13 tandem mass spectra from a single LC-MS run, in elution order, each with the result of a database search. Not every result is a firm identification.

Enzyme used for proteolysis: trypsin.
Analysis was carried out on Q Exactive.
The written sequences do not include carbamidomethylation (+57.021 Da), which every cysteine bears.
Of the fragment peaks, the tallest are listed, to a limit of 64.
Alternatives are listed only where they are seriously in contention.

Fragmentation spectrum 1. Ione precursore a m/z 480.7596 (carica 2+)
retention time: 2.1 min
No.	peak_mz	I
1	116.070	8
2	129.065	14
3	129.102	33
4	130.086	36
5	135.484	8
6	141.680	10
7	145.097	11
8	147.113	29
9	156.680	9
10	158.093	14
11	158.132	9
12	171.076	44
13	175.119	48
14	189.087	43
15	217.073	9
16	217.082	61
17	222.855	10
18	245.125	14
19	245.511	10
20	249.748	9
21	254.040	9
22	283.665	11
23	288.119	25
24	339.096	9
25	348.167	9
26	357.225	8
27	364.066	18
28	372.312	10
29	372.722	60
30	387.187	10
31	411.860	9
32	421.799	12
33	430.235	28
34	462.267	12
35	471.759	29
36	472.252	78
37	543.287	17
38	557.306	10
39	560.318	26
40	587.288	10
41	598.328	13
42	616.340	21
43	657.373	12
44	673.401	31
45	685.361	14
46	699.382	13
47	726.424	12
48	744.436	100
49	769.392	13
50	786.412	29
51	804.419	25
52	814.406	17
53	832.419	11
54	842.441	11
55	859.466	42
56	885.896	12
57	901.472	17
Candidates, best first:
1. TDALRQEK, 99%
Identified fragments:
m/z 147.113: y1
m/z 560.318: y4
m/z 673.401: y5
m/z 744.436: y6
m/z 372.722: y6++
m/z 859.466: y7
m/z 430.235: y7++
m/z 217.082: b2
m/z 288.119: b3
m/z 557.306: b5
m/z 685.361: b6
m/z 814.406: b7
m/z 129.102: y1-H2O
m/z 130.086: y1-NH3
m/z 387.187: y3-NH3
m/z 543.287: y4-NH3
m/z 726.424: y6-H2O
m/z 842.441: y7-NH3
m/z 189.087: a2
m/z 786.412: a7
m/z 471.759: prec-H2O++
m/z 472.252: prec-NH3++

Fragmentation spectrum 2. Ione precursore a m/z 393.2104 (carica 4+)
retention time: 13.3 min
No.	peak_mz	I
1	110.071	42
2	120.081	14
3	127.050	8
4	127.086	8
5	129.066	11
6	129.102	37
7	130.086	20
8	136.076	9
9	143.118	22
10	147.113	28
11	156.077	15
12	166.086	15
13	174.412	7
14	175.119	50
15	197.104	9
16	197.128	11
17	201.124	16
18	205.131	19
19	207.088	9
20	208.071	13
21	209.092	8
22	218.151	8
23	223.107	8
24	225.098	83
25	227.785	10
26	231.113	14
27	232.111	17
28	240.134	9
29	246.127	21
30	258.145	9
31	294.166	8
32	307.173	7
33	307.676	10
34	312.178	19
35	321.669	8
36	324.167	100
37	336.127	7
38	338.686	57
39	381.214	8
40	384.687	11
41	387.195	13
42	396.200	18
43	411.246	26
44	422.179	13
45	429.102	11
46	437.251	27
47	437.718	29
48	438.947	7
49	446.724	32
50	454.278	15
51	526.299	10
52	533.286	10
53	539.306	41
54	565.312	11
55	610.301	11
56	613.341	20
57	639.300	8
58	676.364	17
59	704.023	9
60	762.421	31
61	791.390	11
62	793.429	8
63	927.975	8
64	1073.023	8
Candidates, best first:
1. SHVLQLTN[+0.9840]HQVHR, 99%
Identified fragments:
m/z 175.119: y1
m/z 312.178: y2
m/z 411.246: y3
m/z 539.306: y4
m/z 676.364: y5
m/z 338.686: y5++
m/z 791.390: y6
m/z 396.200: y6++
m/z 446.724: y7++
m/z 225.098: b2
m/z 324.167: b3
m/z 437.251: b4
m/z 565.312: b5
m/z 294.166: y2-H2O
m/z 437.718: y7-H2O++
m/z 207.088: b2-H2O
m/z 762.421: b7-NH3
m/z 197.104: a2
m/z 110.071: imm(H)

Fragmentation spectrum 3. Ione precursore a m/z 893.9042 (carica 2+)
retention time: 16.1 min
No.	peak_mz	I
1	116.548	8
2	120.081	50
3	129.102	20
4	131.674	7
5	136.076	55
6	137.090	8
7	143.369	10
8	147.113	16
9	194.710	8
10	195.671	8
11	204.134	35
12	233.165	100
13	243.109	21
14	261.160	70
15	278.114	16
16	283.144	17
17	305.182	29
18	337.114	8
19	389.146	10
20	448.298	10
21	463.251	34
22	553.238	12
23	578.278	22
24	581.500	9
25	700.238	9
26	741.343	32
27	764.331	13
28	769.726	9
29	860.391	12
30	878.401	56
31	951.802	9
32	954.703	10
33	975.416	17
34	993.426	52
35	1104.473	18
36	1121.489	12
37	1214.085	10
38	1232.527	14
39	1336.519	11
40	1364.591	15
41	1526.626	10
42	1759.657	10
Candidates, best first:
1. IFYNQQN[+0.9840]HYDGTTGK, 99%
Identified fragments:
m/z 147.113: y1
m/z 204.134: y2
m/z 305.182: y3
m/z 463.251: y5
m/z 578.278: y6
m/z 741.343: y7
m/z 878.401: y8
m/z 993.426: y9
m/z 1121.489: y10
m/z 261.160: b2
m/z 129.102: y1-H2O
m/z 860.391: y8-H2O
m/z 975.416: y9-H2O
m/z 1232.527: y11-NH3
m/z 233.165: a2
m/z 243.109: int. NQ
m/z 278.114: int. YN
m/z 553.238: int. FYNQ
m/z 120.081: imm(F)
m/z 136.076: imm(Y)

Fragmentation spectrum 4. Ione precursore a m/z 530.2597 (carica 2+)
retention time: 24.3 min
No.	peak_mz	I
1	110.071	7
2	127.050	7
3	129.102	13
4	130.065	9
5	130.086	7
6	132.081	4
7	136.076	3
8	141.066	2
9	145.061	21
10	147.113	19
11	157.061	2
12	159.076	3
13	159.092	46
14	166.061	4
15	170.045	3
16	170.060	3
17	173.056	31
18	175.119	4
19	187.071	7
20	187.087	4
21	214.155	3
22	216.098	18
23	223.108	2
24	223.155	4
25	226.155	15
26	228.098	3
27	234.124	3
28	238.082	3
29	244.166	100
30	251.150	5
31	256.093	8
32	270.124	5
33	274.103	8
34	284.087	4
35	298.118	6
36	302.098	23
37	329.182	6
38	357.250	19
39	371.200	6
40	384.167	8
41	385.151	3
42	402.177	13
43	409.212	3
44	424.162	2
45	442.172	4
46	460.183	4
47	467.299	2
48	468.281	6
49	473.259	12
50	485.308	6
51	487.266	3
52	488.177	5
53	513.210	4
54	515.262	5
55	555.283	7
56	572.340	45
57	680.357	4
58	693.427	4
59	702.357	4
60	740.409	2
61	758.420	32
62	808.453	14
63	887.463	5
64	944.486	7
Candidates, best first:
1. N[+0.9840]GEWSQLPK, 99%
Identified fragments:
m/z 147.113: y1
m/z 244.166: y2
m/z 357.250: y3
m/z 485.308: y4
m/z 572.340: y5
m/z 758.420: y6
m/z 887.463: y7
m/z 944.486: y8
m/z 173.056: b2
m/z 302.098: b3
m/z 488.177: b4
m/z 129.102: y1-H2O
m/z 130.086: y1-NH3
m/z 226.155: y2-H2O
m/z 467.299: y4-H2O
m/z 468.281: y4-NH3
m/z 740.409: y6-H2O
m/z 371.200: y6-NH3++
m/z 284.087: b3-H2O
m/z 145.061: a2
m/z 274.103: a3
m/z 460.183: a4
m/z 159.076: int. GE-CO
m/z 187.071: int. GE
m/z 216.098: int. SQ
m/z 329.182: int. SQL
m/z 384.167: int. WSQ-H2O
m/z 402.177: int. WSQ
m/z 515.262: int. WSQL
m/z 159.092: imm(W)

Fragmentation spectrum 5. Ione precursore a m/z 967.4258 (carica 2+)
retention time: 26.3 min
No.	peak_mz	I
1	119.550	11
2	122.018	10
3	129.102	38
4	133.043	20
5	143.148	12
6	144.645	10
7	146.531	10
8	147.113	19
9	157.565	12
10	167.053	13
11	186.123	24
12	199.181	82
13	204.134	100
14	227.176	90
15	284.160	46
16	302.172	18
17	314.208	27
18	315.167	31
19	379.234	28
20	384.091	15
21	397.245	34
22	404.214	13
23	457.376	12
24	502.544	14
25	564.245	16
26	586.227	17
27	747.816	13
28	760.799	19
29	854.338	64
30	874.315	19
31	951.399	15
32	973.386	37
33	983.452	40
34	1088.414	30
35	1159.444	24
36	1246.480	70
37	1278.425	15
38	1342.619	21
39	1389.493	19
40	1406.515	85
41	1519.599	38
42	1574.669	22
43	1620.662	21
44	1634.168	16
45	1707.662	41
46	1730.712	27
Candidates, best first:
1. LLSTLCSADVCQCAEGK with a sodium ion in place of a proton (+21.982 Da); the site is not settled, 90%
Identified fragments:
m/z 147.113: y1
m/z 204.134: y2
m/z 404.214: y4
m/z 564.245: y5
m/z 951.399: y8
m/z 1088.414: y9
m/z 1159.444: y10
m/z 1246.480: y11
m/z 1406.515: y12
m/z 1519.599: y13
m/z 1620.662: y14
m/z 1707.662: y15
m/z 854.338: y15++
m/z 227.176: b2
m/z 314.208: b3
m/z 983.452: b9
m/z 1730.712: b15
m/z 129.102: y1-H2O
m/z 186.123: y2-H2O
m/z 315.167: y3-H2O
m/z 1389.493: y12-NH3
m/z 397.245: b4-H2O
m/z 199.181: a2
m/z 284.160: int. LST-H2O
m/z 302.172: int. LST
m/z 133.043: imm(C(cam))

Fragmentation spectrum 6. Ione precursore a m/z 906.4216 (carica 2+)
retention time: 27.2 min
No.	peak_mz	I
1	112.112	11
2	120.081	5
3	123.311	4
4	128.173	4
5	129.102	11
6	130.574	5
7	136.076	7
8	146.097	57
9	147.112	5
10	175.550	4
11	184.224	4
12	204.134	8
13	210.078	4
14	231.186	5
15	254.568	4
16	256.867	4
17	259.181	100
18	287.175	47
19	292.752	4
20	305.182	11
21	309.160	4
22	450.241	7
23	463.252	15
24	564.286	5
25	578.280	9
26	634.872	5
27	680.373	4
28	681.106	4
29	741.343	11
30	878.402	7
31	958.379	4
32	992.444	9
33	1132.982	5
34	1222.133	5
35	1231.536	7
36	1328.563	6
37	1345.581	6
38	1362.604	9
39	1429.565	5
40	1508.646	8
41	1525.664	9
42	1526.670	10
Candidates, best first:
1. [+26.0157]-IFYNQQNHYDGTTGK, 90%
Identified fragments:
m/z 147.112: y1
m/z 204.134: y2
m/z 305.182: y3
m/z 463.252: y5
m/z 578.280: y6
m/z 741.343: y7
m/z 878.402: y8
m/z 992.444: y9
m/z 1362.604: y12
m/z 1525.664: y13
m/z 287.175: b2
m/z 450.241: b3
m/z 564.286: b4
m/z 129.102: y1-H2O
m/z 1231.536: y11-NH3
m/z 1345.581: y12-NH3
m/z 1508.646: y13-NH3
m/z 112.112: a1
m/z 259.181: a2
m/z 120.081: imm(F)
m/z 136.076: imm(Y)
m/z 1526.670: y13 isotope

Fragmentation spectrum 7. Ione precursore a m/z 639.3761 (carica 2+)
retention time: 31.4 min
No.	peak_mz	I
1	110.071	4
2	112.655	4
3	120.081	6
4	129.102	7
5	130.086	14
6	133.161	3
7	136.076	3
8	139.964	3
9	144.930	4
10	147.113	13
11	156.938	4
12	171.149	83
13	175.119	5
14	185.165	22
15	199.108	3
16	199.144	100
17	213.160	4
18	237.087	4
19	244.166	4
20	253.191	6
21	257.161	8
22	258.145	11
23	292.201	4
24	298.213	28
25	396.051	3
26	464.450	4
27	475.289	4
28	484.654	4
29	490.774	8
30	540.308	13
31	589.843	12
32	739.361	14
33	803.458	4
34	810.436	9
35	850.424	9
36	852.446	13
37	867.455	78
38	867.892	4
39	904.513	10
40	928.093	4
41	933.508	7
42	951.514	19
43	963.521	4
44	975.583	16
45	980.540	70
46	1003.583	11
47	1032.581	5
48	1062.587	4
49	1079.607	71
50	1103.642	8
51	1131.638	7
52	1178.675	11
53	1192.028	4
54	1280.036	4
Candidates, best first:
1. VVVIGALETVQK and a sodium ion in place of a proton (+21.982 Da), position not fixed by the fragments, 90%
Identified fragments:
m/z 147.113: y1
m/z 475.289: y4
m/z 810.436: y7
m/z 867.455: y8
m/z 980.540: y9
m/z 490.774: y9++
m/z 1079.607: y10
m/z 540.308: y10++
m/z 1178.675: y11
m/z 589.843: y11++
m/z 199.144: b2
m/z 298.213: b3
m/z 803.458: b8
m/z 904.513: b9
m/z 1003.583: b10
m/z 1131.638: b11
m/z 129.102: y1-H2O
m/z 130.086: y1-NH3
m/z 257.161: y2-H2O
m/z 258.145: y2-NH3
m/z 850.424: y8-NH3
m/z 963.521: y9-NH3
m/z 1062.587: y10-NH3
m/z 171.149: a2
m/z 975.583: a10
m/z 1103.642: a11
m/z 185.165: int. VI-CO
m/z 213.160: int. VI

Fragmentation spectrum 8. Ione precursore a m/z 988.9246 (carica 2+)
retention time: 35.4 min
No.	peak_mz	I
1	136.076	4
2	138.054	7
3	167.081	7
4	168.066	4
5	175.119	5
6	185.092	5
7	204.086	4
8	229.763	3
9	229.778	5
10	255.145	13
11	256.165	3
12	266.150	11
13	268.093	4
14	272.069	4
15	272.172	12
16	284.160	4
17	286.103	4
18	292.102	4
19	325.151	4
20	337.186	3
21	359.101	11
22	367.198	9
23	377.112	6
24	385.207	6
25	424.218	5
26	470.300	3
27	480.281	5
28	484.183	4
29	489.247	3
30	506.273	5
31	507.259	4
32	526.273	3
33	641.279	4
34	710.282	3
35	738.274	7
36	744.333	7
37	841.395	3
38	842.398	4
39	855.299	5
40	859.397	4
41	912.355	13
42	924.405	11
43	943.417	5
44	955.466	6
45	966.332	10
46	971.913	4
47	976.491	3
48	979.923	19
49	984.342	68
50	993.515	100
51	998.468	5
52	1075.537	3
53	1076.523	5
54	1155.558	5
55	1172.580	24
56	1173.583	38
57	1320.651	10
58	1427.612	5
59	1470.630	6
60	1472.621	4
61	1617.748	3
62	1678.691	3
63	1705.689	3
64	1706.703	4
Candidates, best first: not identified

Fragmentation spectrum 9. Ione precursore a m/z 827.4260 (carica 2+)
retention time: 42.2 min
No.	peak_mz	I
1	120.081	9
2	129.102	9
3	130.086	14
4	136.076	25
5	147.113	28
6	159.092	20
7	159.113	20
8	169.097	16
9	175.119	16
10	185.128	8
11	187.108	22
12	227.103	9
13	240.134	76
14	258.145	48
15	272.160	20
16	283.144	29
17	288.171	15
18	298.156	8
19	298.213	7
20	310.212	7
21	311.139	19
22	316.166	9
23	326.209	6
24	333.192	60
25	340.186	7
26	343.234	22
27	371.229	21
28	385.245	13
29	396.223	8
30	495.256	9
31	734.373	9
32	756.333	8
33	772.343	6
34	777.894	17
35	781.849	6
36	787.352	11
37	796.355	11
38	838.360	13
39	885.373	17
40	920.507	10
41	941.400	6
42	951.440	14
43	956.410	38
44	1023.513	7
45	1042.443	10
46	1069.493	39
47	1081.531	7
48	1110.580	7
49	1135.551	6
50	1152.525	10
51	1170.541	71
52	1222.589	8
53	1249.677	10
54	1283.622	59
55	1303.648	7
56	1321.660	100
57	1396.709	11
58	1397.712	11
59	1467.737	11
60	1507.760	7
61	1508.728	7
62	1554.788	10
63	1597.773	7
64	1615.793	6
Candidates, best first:
1. VSALLTLAEQTGDWK, carrying a sodium ion in place of a proton (+21.982 Da) at an undetermined site, 90%
Identified fragments:
m/z 147.113: y1
m/z 333.192: y2
m/z 756.333: y6
m/z 885.373: y7
m/z 956.410: y8
m/z 1069.493: y9
m/z 1170.541: y10
m/z 1283.622: y11
m/z 1396.709: y12
m/z 1467.737: y13
m/z 734.373: y13++
m/z 1554.788: y14
m/z 777.894: y14++
m/z 187.108: b2
m/z 258.145: b3
m/z 371.229: b4
m/z 1321.660: b13
m/z 129.102: y1-H2O
m/z 130.086: y1-NH3
m/z 316.166: y2-NH3
m/z 1152.525: y10-H2O
m/z 169.097: b2-H2O
m/z 240.134: b3-H2O
m/z 1303.648: b13-H2O
m/z 159.113: a2
m/z 343.234: a4
m/z 185.128: int. AL
m/z 272.160: int. SAL
m/z 298.213: int. ALL
m/z 385.245: int. SALL
m/z 159.092: imm(W)
m/z 1397.712: y12 isotope

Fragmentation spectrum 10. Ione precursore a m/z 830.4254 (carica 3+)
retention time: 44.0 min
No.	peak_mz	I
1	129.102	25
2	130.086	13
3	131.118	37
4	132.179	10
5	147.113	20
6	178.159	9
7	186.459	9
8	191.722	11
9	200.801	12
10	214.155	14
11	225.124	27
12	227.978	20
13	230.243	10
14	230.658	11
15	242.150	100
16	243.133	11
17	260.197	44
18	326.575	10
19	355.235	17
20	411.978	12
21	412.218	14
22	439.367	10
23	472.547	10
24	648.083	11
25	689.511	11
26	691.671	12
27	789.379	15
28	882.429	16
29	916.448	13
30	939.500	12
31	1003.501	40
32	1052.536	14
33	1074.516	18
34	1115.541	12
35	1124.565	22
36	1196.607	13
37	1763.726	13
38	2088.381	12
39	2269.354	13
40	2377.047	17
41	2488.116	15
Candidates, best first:
1. LQLEPGKEYLIMGLDGATYDLK + a sodium ion in place of a proton (+21.982 Da) (site open), 40%
Identified fragments:
m/z 147.113: y1
m/z 260.197: y2
m/z 789.379: y7
m/z 1074.516: y10
m/z 1003.501: y18++
m/z 1124.565: y20++
m/z 242.150: b2
m/z 355.235: b3
m/z 1115.541: b20++
m/z 129.102: y1-H2O
m/z 130.086: y1-NH3
m/z 225.124: b2-NH3
m/z 214.155: a2
m/z 243.133: int. LE
m/z 412.218: int. EPGK

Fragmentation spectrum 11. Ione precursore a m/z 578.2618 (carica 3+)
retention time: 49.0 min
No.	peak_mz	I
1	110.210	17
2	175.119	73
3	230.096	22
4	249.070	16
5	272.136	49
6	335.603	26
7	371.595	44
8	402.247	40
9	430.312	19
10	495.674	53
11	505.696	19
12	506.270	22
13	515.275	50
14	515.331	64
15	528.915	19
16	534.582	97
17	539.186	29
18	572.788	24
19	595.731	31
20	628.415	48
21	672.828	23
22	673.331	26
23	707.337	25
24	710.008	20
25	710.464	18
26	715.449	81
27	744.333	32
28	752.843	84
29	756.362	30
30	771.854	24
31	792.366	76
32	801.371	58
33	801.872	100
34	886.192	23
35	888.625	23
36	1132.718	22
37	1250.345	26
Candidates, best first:
1. MPCAEDYLSLILNR, carrying a calcium ion in place of two protons (+37.947 Da) at an undetermined site, 90%
Identified fragments:
m/z 175.119: y1
m/z 402.247: y3
m/z 515.331: y4
m/z 628.415: y5
m/z 715.449: y6
m/z 572.788: y9++
m/z 672.828: y11++
m/z 752.843: y12++
m/z 801.371: y13++
m/z 534.582: y13+++
m/z 272.136: y2-NH3
m/z 744.333: y12-NH3++
m/z 792.366: y13-H2O++
m/z 673.331: y11++ isotope
m/z 801.872: y13++ isotope

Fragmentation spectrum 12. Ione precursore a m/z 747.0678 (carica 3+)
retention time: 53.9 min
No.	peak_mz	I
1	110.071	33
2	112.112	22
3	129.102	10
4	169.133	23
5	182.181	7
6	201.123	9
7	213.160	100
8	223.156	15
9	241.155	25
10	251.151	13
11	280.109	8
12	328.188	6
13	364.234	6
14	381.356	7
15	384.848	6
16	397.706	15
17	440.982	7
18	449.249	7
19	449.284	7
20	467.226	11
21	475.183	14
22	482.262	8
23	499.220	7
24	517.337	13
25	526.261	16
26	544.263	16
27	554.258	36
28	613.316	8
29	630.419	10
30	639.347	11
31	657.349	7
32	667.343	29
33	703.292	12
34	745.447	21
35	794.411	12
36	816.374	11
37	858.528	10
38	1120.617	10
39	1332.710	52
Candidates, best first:
1. [+26.0157]-TLSSELHIPDFDIDLGTVLK, 85%
Identified fragments:
m/z 517.337: y5
m/z 630.419: y6
m/z 745.447: y7
m/z 858.528: y8
m/z 1120.617: y10
m/z 1332.710: y12
m/z 241.155: b2
m/z 328.188: b3
m/z 544.263: b5
m/z 657.349: b6
m/z 794.411: b7
m/z 397.706: b7++
m/z 129.102: y1-H2O
m/z 213.160: a2
m/z 201.123: int. LS
m/z 223.156: int. LH-CO
m/z 251.151: int. LH
m/z 364.234: int. LHI
m/z 467.226: int. SELH
m/z 475.183: int. PDFD
m/z 703.292: int. PDFDID
m/z 110.071: imm(H)

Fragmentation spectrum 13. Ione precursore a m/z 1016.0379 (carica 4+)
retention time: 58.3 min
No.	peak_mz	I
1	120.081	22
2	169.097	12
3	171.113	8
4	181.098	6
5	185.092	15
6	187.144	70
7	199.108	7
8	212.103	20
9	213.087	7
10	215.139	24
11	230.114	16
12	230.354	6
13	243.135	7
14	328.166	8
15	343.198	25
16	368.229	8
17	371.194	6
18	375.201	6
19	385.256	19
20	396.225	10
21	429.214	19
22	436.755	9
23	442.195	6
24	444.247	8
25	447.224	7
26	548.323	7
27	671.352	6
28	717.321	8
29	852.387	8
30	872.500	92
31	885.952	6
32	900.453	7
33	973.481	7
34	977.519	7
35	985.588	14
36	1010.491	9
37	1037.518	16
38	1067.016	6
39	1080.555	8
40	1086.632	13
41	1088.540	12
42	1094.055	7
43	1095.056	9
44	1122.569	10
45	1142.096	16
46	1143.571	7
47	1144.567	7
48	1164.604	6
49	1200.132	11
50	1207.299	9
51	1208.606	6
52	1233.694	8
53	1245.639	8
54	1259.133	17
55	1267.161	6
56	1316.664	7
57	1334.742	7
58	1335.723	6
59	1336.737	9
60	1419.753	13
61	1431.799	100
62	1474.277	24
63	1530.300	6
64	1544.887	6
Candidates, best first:
1. TIQTPALNFQPLGFHLPSQEFQIPTFTIPNLYPLR, carrying a sodium ion in place of a proton (+21.982 Da) at an undetermined site, 40%
Identified fragments:
m/z 385.256: y3
m/z 548.323: y4
m/z 872.500: y7
m/z 436.755: y7++
m/z 985.588: y8
m/z 1086.632: y9
m/z 1233.694: y10
m/z 1334.742: y11
m/z 1431.799: y12
m/z 1544.887: y13
m/z 1142.096: y19++
m/z 1267.161: y21++
m/z 1474.277: y25++
m/z 215.139: b2
m/z 343.198: b3
m/z 444.247: b4
m/z 1259.133: b22++
m/z 368.229: y3-NH3
m/z 977.519: y16-NH3++
m/z 187.144: a2
m/z 169.097: int. PA
m/z 171.113: int. LG
m/z 181.098: int. TP-H2O
m/z 185.092: int. PS
m/z 199.108: int. TP
m/z 212.103: int. PN
m/z 230.114: int. QT
m/z 375.201: int. LNF
m/z 396.225: int. PALN
m/z 447.224: int. PTFT
m/z 671.352: int. PALNFQ
m/z 120.081: imm(F)